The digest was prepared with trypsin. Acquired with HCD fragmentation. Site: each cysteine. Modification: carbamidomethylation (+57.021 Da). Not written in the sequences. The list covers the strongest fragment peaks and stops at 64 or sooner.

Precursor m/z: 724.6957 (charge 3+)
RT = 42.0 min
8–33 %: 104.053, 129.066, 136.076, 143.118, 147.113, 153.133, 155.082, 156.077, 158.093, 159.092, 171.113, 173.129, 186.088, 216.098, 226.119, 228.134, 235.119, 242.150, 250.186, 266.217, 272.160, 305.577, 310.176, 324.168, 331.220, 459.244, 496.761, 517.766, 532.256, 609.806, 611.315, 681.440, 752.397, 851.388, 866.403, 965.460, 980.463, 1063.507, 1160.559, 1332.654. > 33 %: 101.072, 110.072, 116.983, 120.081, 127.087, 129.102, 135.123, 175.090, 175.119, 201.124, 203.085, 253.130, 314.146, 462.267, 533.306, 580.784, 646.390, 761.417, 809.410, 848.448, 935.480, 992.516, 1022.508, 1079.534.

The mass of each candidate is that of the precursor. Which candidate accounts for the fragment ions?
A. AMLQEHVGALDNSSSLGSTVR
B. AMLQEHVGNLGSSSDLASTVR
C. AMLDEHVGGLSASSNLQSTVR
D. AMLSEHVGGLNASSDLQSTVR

B = AMLQEHVGNLGSSSDLASTVR. Compare the matched b and y ions: 5 for A, 11 for B, 3 for C and 6 for D.

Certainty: 99%
Interpreted peaks:
* 101.072 = imm Q
* 104.053 = imm M
* 110.072 = imm H
* 158.093 = y1-NH3
* 175.090 = a2
* 175.119 = y1
* 203.085 = b2
* 272.160 = internal LAS
* 462.267 = y4
* 533.306 = y5
* 646.390 = y6
* 761.417 = y7
* 848.448 = y8
* 935.480 = y9
* 980.463 = b9
* 1022.508 = y10
* 1079.534 = y11